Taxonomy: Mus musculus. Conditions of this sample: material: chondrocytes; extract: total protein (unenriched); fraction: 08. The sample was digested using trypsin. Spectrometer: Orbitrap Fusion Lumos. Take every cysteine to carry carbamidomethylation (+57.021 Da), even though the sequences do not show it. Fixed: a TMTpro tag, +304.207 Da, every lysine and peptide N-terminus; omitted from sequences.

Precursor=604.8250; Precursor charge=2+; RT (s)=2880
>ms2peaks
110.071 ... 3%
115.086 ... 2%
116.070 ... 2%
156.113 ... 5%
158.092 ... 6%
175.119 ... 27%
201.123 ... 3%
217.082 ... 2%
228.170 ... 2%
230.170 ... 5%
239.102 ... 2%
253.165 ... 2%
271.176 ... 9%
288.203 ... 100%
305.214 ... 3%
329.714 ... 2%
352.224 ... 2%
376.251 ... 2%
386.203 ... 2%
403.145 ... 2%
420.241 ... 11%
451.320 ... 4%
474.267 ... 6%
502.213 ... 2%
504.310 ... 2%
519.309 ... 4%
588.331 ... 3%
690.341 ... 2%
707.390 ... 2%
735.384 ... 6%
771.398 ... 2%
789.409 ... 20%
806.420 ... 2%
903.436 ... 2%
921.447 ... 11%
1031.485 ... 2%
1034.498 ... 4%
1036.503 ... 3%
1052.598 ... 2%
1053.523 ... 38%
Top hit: DVSEADLR (0.99)
Modifications: only the fixed ones
Monoisotopic mass: 1207.6369 Da
Intensity explained: 72%
Organism: Mus musculus
Order not shown by the fragments: S3-E4
Explained peaks: 175.12 -> y1+, 288.20 -> y2+, 474.27 -> y4+, 690.34 -> y6+, 789.41 -> y7+, 420.24 -> b1+, 519.31 -> b2+, 735.38 -> b4+, 806.42 -> b5+, 921.45 -> b6+, 158.09 -> y1-NH3+, 271.18 -> y2-NH3+, 386.20 -> y3-NH3+, 771.40 -> y7-H2O+, 588.33 -> b3-H2O+, 903.44 -> b6-H2O+, 707.39 -> a4+, 217.08 -> internal-SE, 403.15 -> internal-SEAD, 305.21 -> tag ion